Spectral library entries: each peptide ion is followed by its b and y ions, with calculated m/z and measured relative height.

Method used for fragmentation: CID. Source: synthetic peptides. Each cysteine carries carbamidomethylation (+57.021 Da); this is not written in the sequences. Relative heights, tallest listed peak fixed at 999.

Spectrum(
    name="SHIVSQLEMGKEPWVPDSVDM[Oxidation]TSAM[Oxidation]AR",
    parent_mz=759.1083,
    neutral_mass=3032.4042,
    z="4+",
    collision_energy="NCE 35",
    mzs=[219.129, 225.098, 246.156, 276.134, 326.658, 326.674, 338.182, 383.216, 393.191, 400.175, 437.251, 447.227, 447.738, 457.689, 464.229, 507.223, 513.258, 524.283, 541.605, 541.769, 550.739, 551.261, 574.628, 605.816, 606.978, 608.253, 645.321, 651.301, 652.308, 652.341, 656.779, 670.308, 670.337, 674.331, 706.313, 707.354, 718.864, 745.697, 765.425, 794.697, 794.708, 799.344, 799.353, 811.903, 828.391, 837.384, 847.879, 857.402, 861.438, 866.394, 881.081, 894.468, 899.417, 912.401, 914.371, 930.092, 937.112, 953.771, 967.477, 976.448, 982.798, 1010.993, 1013.439, 1025.508, 1060.528, 1070.479, 1082.530, 1100.471, 1118.041, 1135.000, 1191.542, 1191.559, 1210.625, 1215.498, 1242.083, 1255.572, 1285.599, 1299.088, 1312.551, 1321.117, 1339.667, 1394.635, 1411.619, 1721.868],
    intensities=[1, 2, 12, 3, 9, 9, 13, 10, 23, 23, 12, 8, 8, 30, 50, 10, 7, 7, 29, 29, 22, 91, 24, 20, 7, 3, 45, 9, 90, 90, 418, 63, 63, 37, 26, 17, 18, 39, 20, 18, 18, 48, 48, 138, 71, 8, 51, 18, 999, 14, 21, 39, 6, 14, 129, 62, 9, 34, 47, 8, 6, 48, 12, 43, 77, 18, 17, 11, 44, 6, 14, 14, 5, 6, 6, 1, 11, 2, 36, 2, 17, 3, 1, 5],
    label=["b_4(2+)", "b_2", "y_2", "y_5(2+)", "y_6(2+)", "b_6(2+)", "b_3", "b_7(2+)", "y_3", "y_7(2+)", "b_4", "b_12(3+)", "b_8(2+)", "y_8(2+)", "y_4", "y_9(2+)", "b_9(2+)", "b_5", "b_14(3+)", "b_10(2+)", "y_10(2+)", "y_5", "b_15(3+)", "b_11(2+)", "b_16(3+)", "y_11(2+)", "b_17(3+)", "y_17(3+)", "y_6", "b_6", "y_12(2+)", "y_18(3+)", "b_12(2+)", "b_18(3+)", "y_13(2+)", "b_19(3+)", "b_13(2+)", "b_20(3+)", "b_7", "y_21(3+)", "b_21(3+)", "y_7", "y_14(2+)", "b_14(2+)", "b_22(3+)", "y_22(3+)", "y_15(2+)", "b_23(3+)", "b_15(2+)", "y_23(3+)", "b_24(3+)", "b_8", "y_24(3+)", "y_16(2+)", "y_8", "b_25(3+)", "y_25(3+)", "b_26(3+)", "b_17(2+)", "y_17(2+)", "y_26(3+)", "b_18(2+)", "y_9", "b_9", "b_19(2+)", "y_19(2+)", "b_10", "y_10", "b_20(2+)", "y_20(2+)", "y_21(2+)", "b_21(2+)", "b_11", "y_11", "b_22(2+)", "y_22(2+)", "b_23(2+)", "y_23(2+)", "y_12", "b_24(2+)", "b_12", "b_25(2+)", "y_13", "b_15"]
)

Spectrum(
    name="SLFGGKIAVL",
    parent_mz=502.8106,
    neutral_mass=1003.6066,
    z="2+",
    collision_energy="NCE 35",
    mzs=[201.123, 231.170, 302.207, 348.192, 387.729, 402.753, 405.213, 415.292, 437.263, 459.295, 462.235, 543.386, 590.330, 600.408, 657.429, 703.414, 774.451, 804.498, 873.519],
    intensities=[353, 96, 14, 195, 37, 721, 58, 39, 492, 8, 60, 15, 52, 90, 425, 48, 243, 999, 778],
    label=["b_2", "y_2", "y_3", "b_3", "b_8(2+)", "y_8(2+)", "b_4", "y_4", "b_9(2+)", "y_9(2+)", "b_5", "y_5", "b_6", "y_6", "y_7", "b_7", "b_8", "y_8", "b_9"]
)

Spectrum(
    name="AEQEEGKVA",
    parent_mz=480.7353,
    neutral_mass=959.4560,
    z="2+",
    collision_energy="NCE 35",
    mzs=[189.123, 201.087, 317.218, 329.146, 374.240, 380.695, 386.677, 436.211, 445.217, 458.188, 503.282, 587.231, 632.325, 644.252, 760.384, 772.347, 871.416],
    intensities=[78, 127, 38, 99, 167, 473, 56, 999, 191, 151, 81, 122, 188, 62, 174, 258, 119],
    label=["y_2", "b_2", "y_3", "b_3", "y_4", "y_7(2+)", "b_7(2+)", "b_8(2+)", "y_8(2+)", "b_4", "y_5", "b_5", "y_6", "b_6", "y_7", "b_7", "b_8"]
)

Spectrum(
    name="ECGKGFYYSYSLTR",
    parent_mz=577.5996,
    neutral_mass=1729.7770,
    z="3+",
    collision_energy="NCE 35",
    mzs=[175.119, 195.129, 238.102, 238.645, 276.167, 290.081, 320.177, 340.147, 347.102, 363.693, 389.251, 421.679, 445.224, 475.197, 476.283, 503.210, 526.756, 546.726, 600.290, 628.258, 628.801, 639.346, 671.774, 679.287, 692.848, 721.359, 726.378, 728.316, 778.840, 801.375, 842.350, 889.441, 1005.413, 1052.505, 1092.446, 1255.509, 1256.595],
    intensities=[23, 4, 5, 15, 144, 24, 127, 6, 10, 104, 304, 31, 189, 22, 999, 109, 67, 70, 15, 84, 84, 575, 26, 25, 19, 157, 621, 80, 14, 21, 53, 117, 27, 7, 13, 1, 2],
    label=["y_1", "y_3(2+)", "b_4(2+)", "y_4(2+)", "y_2", "b_2", "y_5(2+)", "b_6(2+)", "b_3", "y_6(2+)", "y_3", "b_7(2+)", "y_7(2+)", "b_4", "y_4", "b_8(2+)", "y_8(2+)", "b_9(2+)", "y_9(2+)", "b_10(2+)", "y_10(2+)", "y_5", "b_11(2+)", "b_6", "y_11(2+)", "y_12(2+)", "y_6", "b_12(2+)", "b_13(2+)", "y_13(2+)", "b_7", "y_7", "b_8", "y_8", "b_9", "b_10", "y_10"]
)

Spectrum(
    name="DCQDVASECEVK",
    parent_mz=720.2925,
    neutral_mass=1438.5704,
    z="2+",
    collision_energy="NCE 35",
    mzs=[246.181, 276.065, 375.224, 376.168, 404.123, 461.221, 519.150, 535.254, 582.764, 618.219, 662.779, 664.297, 689.256, 751.329, 776.288, 822.366, 905.331, 921.435, 1036.462, 1065.361, 1164.520, 1194.404, 1293.472],
    intensities=[19, 81, 28, 2, 53, 3, 165, 182, 83, 430, 73, 132, 352, 579, 76, 999, 78, 168, 223, 30, 170, 41, 138],
    label=["y_2", "b_2", "y_3", "y_6(2+)", "b_3", "y_8(2+)", "b_4", "y_4", "y_10(2+)", "b_5", "y_11(2+)", "y_5", "b_6", "y_6", "b_7", "y_7", "b_8", "y_8", "y_9", "b_9", "y_10", "b_10", "b_11"]
)

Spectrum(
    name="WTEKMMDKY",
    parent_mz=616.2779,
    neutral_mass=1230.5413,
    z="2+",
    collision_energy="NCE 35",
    mzs=[182.081, 273.140, 278.625, 288.134, 310.176, 338.660, 344.146, 404.180, 408.193, 417.177, 425.203, 461.694, 472.714, 523.238, 525.741, 545.272, 556.244, 676.312, 687.284, 807.353, 815.379, 922.380, 944.422, 1045.469, 1050.475],
    intensities=[70, 4, 4, 190, 444, 7, 1, 6, 20, 72, 156, 17, 77, 166, 619, 103, 183, 181, 245, 261, 278, 999, 573, 232, 203],
    label=["y_1", "b_4(2+)", "y_4(2+)", "b_2", "y_2", "b_5(2+)", "y_5(2+)", "b_6(2+)", "y_6(2+)", "b_3", "y_3", "b_7(2+)", "y_7(2+)", "y_8(2+)", "b_8(2+)", "b_4", "y_4", "b_5", "y_5", "b_6", "y_6", "b_7", "y_7", "y_8", "b_8"]
)

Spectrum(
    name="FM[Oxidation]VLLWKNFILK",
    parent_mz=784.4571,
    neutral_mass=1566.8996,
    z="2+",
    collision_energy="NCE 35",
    mzs=[260.197, 295.111, 373.281, 394.180, 474.787, 507.264, 520.349, 531.329, 587.871, 598.320, 620.348, 634.392, 637.405, 711.404, 762.487, 806.427, 934.522, 948.567, 1048.565, 1061.651, 1174.735, 1195.633, 1273.803, 1308.717, 1421.801],
    intensities=[102, 141, 51, 195, 28, 184, 57, 103, 81, 55, 189, 247, 480, 149, 999, 80, 25, 535, 29, 393, 199, 39, 146, 173, 105],
    label=["y_2", "b_2", "y_3", "b_3", "y_7(2+)", "b_4", "y_4", "y_8(2+)", "y_9(2+)", "b_9(2+)", "b_5", "y_5", "y_10(2+)", "b_11(2+)", "y_6", "b_6", "b_7", "y_7", "b_8", "y_8", "y_9", "b_9", "y_10", "b_10", "b_11"]
)

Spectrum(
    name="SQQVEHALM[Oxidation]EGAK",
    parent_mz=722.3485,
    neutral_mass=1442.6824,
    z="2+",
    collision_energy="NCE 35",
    mzs=[216.098, 218.150, 275.171, 344.156, 404.214, 443.225, 447.227, 501.240, 520.745, 551.249, 572.267, 585.266, 613.777, 614.803, 649.296, 664.333, 678.832, 709.326, 735.371, 780.363, 872.429, 893.448, 1001.472, 1040.483, 1100.541, 1169.526, 1226.547, 1228.599, 1297.584, 1356.658],
    intensities=[66, 23, 181, 253, 106, 200, 10, 12, 43, 267, 124, 58, 164, 518, 66, 595, 141, 304, 310, 337, 906, 268, 999, 210, 457, 431, 76, 172, 324, 5],
    label=["b_2", "y_2", "y_3", "b_3", "y_4", "b_4", "b_8(2+)", "y_9(2+)", "b_9(2+)", "y_5", "b_5", "b_10(2+)", "b_11(2+)", "y_11(2+)", "b_12(2+)", "y_6", "y_12(2+)", "b_6", "y_7", "b_7", "y_8", "b_8", "y_9", "b_9", "y_10", "b_10", "b_11", "y_11", "b_12", "y_12"]
)

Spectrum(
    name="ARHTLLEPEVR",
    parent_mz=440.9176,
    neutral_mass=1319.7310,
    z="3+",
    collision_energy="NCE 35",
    mzs=[175.119, 183.106, 202.119, 228.146, 233.630, 250.645, 274.187, 290.172, 315.166, 346.714, 365.204, 371.708, 403.230, 411.235, 428.250, 459.761, 466.252, 478.774, 500.283, 524.283, 547.304, 573.817, 579.336, 625.354, 629.325, 692.420, 742.409, 821.463, 855.493],
    intensities=[32, 12, 1, 12, 32, 315, 192, 183, 10, 277, 26, 76, 52, 999, 15, 12, 55, 7, 866, 130, 9, 7, 196, 2, 216, 62, 207, 102, 5],
    label=["y_1", "b_3(2+)", "y_3(2+)", "b_2", "b_4(2+)", "y_4(2+)", "y_2", "b_5(2+)", "y_5(2+)", "b_6(2+)", "b_3", "y_6(2+)", "y_3", "b_7(2+)", "y_7(2+)", "b_8(2+)", "b_4", "y_8(2+)", "y_4", "b_9(2+)", "y_9(2+)", "b_10(2+)", "b_5", "y_10(2+)", "y_5", "b_6", "y_6", "b_7", "y_7"]
)

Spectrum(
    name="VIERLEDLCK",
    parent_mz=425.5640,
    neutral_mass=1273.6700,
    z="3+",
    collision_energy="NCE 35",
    mzs=[147.113, 154.075, 213.160, 268.131, 306.197, 307.143, 332.652, 342.202, 370.719, 389.194, 420.228, 428.232, 467.245, 484.774, 498.303, 531.766, 535.254, 588.308, 611.388, 664.297, 740.430, 777.381, 855.457, 968.541],
    intensities=[6, 1, 61, 2, 2, 3, 2, 2, 9, 4, 12, 1, 22, 1, 3, 999, 17, 220, 1, 4, 1, 1, 1, 1],
    label=["y_1", "y_2(2+)", "b_2", "y_4(2+)", "b_5(2+)", "y_2", "y_5(2+)", "b_3", "b_6(2+)", "y_6(2+)", "y_3", "b_7(2+)", "y_7(2+)", "b_8(2+)", "b_4", "y_8(2+)", "y_4", "y_9(2+)", "b_5", "y_5", "b_6", "y_6", "b_7", "b_8"]
)

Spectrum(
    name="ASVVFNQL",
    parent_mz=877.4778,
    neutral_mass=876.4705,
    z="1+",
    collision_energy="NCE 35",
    mzs=[258.145, 357.213, 374.203, 504.282, 521.272, 618.325, 620.340, 719.409, 746.383, 806.441],
    intensities=[3, 58, 127, 280, 259, 240, 329, 151, 999, 221],
    label=["b_3", "b_4", "y_3", "b_5", "y_4", "b_6", "y_5", "y_6", "b_7", "y_7"]
)

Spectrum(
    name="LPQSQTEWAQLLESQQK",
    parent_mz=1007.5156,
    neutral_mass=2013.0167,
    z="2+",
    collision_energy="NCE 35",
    mzs=[339.203, 403.230, 426.235, 490.262, 554.293, 619.305, 655.341, 680.349, 732.389, 784.384, 845.473, 902.447, 950.974, 970.463, 973.531, 1041.500, 1044.568, 1169.559, 1230.648, 1282.643, 1359.690, 1395.727, 1460.738, 1524.769, 1588.797, 1611.801, 1675.829, 1739.860, 1803.887, 1867.918],
    intensities=[49, 41, 53, 729, 157, 691, 103, 9, 711, 177, 759, 158, 898, 241, 622, 207, 955, 318, 999, 356, 395, 314, 632, 310, 79, 20, 279, 53, 58, 37],
    label=["b_3", "y_3", "b_4", "y_4", "b_5", "y_5", "b_6", "y_11(2+)", "y_6", "b_7", "y_7", "y_15(2+)", "y_16(2+)", "b_8", "y_8", "b_9", "y_9", "b_10", "y_10", "b_11", "y_11", "b_12", "y_12", "b_13", "y_13", "b_14", "y_14", "b_15", "y_15", "b_16"]
)

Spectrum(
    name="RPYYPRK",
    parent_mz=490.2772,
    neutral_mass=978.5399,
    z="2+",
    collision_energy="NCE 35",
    mzs=[147.113, 254.161, 282.169, 303.214, 339.174, 363.700, 400.267, 412.227, 417.224, 563.330, 580.288, 677.341, 726.393, 823.446, 833.442],
    intensities=[57, 75, 33, 35, 35, 60, 153, 655, 999, 115, 159, 85, 46, 329, 87],
    label=["y_1", "b_2", "y_4(2+)", "y_2", "b_5(2+)", "y_5(2+)", "y_3", "y_6(2+)", "b_3", "y_4", "b_4", "b_5", "y_5", "y_6", "b_6"]
)

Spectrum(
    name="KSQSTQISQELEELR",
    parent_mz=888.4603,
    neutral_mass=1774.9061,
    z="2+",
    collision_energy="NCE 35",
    mzs=[288.203, 344.193, 387.211, 417.246, 431.225, 502.256, 532.273, 546.288, 559.278, 615.820, 622.828, 659.372, 660.331, 673.352, 680.341, 716.868, 744.862, 773.415, 780.897, 788.415, 801.404, 824.413, 860.447, 916.473, 988.506, 1003.505, 1116.589, 1117.548, 1230.632, 1244.648, 1345.696, 1359.675, 1432.728, 1488.718, 1560.786, 1601.802, 1647.818],
    intensities=[88, 15, 3, 103, 14, 1, 33, 105, 4, 2, 4, 185, 79, 7, 4, 6, 1, 177, 23, 147, 7, 73, 39, 122, 40, 999, 462, 220, 51, 240, 160, 75, 215, 99, 50, 55, 123],
    label=["y_2", "b_3", "b_7(2+)", "y_3", "b_4", "y_8(2+)", "b_5", "y_4", "b_10(2+)", "b_11(2+)", "y_10(2+)", "y_5", "b_6", "y_11(2+)", "b_12(2+)", "y_12(2+)", "b_13(2+)", "b_7", "y_13(2+)", "y_6", "b_14(2+)", "y_14(2+)", "b_8", "y_7", "b_9", "y_8", "y_9", "b_10", "b_11", "y_10", "y_11", "b_12", "y_12", "b_13", "y_13", "b_14", "y_14"]
)